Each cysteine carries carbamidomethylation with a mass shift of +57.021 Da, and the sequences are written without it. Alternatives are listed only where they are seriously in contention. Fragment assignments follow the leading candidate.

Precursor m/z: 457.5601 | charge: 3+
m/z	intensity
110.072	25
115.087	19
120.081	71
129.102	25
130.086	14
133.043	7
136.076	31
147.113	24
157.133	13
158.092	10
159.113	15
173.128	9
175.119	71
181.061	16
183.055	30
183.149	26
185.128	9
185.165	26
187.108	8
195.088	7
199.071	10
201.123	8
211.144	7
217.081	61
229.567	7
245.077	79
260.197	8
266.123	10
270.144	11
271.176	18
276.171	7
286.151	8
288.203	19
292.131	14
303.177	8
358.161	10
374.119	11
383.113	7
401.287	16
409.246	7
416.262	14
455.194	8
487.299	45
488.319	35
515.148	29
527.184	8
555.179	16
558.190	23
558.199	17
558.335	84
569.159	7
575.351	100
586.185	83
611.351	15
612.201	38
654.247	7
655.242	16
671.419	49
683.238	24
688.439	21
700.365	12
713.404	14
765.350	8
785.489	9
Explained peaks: 175.119 = y1 +R, 288.203 = y2 +L, 401.287 = y3 +I, 488.319 = y4 +S, 575.351 = y5 +S, 688.439 = y6 +L, 785.489 = y7 +P, 229.567 = b3(2+) +CCH, 515.148 = b4 +G, 586.185 = b5 +A, 683.238 = b6 +P, 158.092 = y1-NH3, 271.176 = y2-NH3, 133.043 = a1, 558.190 = a5, 655.242 = a6, 173.128 = int LS-CO, 183.149 = int PL-CO, 195.088 = int HG, 201.123 = int LS, 211.144 = int PL, 266.123 = int HGA, 110.072 = H immonium
Top hit: CCHGAPLSSILR, probability 0.99
PTMs: only the fixed ones
Chemical formula: C56H95N19O17S2
Monoisotopic mass: 1369.6595 Da
Share of listed intensity explained: 40%
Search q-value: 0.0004
Order not fixed by the main ion series: C1-H3

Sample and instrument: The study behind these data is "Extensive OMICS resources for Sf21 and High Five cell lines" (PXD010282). Species in the dataset: Spodoptera frugiperda and Trichoplusia ni. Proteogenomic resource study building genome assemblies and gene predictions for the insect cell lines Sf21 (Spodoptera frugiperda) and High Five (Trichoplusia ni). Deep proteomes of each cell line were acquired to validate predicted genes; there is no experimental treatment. Experimental condition: strain: Sf21; material: cells; extract: tryptic peptides, high pH reversed-phase prefractionated; method: MaxQuant Andromeda peak list, HCD FTMS. Protease for the digest: trypsin. These are deconvoluted peaks, so an ion of higher charge, the precursor included, can appear at its 1+ m/z.